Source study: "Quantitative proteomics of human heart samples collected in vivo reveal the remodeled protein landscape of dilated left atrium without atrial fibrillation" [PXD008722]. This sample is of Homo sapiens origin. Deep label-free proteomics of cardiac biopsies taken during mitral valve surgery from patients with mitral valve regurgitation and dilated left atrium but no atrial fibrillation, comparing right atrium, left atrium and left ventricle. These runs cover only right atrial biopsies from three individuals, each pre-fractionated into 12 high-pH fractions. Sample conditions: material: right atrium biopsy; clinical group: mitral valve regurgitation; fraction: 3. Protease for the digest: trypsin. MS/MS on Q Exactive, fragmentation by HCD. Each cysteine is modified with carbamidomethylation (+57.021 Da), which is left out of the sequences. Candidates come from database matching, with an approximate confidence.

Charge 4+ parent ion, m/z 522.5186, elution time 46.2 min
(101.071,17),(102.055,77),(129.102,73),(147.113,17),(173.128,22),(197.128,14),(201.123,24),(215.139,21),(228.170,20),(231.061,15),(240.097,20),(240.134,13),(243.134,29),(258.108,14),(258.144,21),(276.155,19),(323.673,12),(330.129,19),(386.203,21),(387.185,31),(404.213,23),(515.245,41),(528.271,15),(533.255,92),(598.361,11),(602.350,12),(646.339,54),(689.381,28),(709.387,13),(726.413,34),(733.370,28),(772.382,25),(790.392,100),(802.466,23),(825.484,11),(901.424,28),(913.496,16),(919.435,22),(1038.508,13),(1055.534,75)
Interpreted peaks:
y1	147.113
y2	276.155
y3	404.213
y4	533.255
y5	646.339
y5++	323.673
y6	733.370
y7	790.392
y8	919.435
b2	228.170
b5	598.361
b6	726.413
b7	825.484
b9	1055.534
b9++	528.271
y1-H2O	129.102
y2-H2O	258.144
y3-H2O	386.203
y3-NH3	387.185
y4-H2O	515.245
y7-H2O	772.382
y8-H2O	901.424
b6-NH3	709.387
b9-NH3	1038.508
int(SL-CO)	173.128
int(SL)	201.123
int(LE-CO)	215.139
int(DD)	231.061
int(EQ-H2O)	240.097
int(LE)	243.134
int(EQ)	258.108
int(VDD)	330.129
immonium Q	101.071
immonium E	102.055
Call: VKLEQQVDDLEGSLEQEK
Chance of being right: 99%
Runners-up: none
PTMs: none
Theoretical neutral mass: 2086.0430 Da
Precursor error: +1.1 ppm
Matched intensity: 91%
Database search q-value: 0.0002
Precursor neutral mass: 2086.045 Da
Residues whose order the peaks leave open: V1-K2, L3-Q5